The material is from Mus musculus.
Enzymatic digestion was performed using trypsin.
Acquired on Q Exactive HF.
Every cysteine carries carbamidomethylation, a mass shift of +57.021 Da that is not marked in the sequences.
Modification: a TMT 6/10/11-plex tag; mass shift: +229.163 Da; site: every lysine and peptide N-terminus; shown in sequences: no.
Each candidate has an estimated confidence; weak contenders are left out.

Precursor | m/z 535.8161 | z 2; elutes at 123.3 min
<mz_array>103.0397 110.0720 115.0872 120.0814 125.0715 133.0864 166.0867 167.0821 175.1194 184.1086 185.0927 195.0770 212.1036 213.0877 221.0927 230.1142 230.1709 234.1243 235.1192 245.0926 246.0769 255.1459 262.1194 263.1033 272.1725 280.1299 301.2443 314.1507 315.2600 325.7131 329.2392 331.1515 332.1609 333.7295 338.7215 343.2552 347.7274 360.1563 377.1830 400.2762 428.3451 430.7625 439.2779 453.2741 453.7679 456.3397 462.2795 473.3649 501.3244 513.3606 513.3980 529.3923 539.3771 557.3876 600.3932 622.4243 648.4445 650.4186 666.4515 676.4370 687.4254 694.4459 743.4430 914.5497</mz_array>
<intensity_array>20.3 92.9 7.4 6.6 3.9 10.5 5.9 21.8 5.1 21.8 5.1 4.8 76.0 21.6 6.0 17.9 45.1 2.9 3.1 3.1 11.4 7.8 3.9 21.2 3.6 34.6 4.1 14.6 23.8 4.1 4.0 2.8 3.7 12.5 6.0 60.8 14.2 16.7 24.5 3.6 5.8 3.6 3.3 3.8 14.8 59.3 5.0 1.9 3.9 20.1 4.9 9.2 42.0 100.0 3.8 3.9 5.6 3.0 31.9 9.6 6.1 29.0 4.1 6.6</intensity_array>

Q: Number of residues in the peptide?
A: The peptide is 7 residues long.

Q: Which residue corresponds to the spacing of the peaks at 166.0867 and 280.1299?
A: A gap of 114.0432 fits asparagine (N), residue mass 114.0429.

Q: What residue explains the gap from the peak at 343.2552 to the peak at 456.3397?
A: A difference of 113.0845 is observed; it matches leucine or isoleucine (L/I), residue mass 113.0841.

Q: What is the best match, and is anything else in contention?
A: IITHPNF - 99%

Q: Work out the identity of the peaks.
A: 166.0867 [y1]; 280.1299 [y2]; 377.1830 [y3]; 343.2552 [b1]; 456.3397 [b2]; 557.3876 [b3]; 694.4459 [b4]; 347.7274 [b4^2]; 453.2741 [b6^2]; 262.1194 [y2-H2O]; 263.1033 [y2-NH3]; 360.1563 [y3-NH3]; 539.3771 [b3-H2O]; 676.4370 [b4-H2O]; 338.7215 [b4-H2O^2]; 315.2600 [a1]; 428.3451 [a2]; 529.3923 [a3]; 666.4515 [a4]; 184.1086 [internal PN-CO]; 212.1036 [internal PN]; 235.1192 [internal HP]; 110.0720 [imm H]; 120.0814 [imm F]; 230.1709 [intact tag]

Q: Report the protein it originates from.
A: Trypsin (P00761, Sus scrofa), residues 78 to 84 (not unique: other genes encoding it, 1).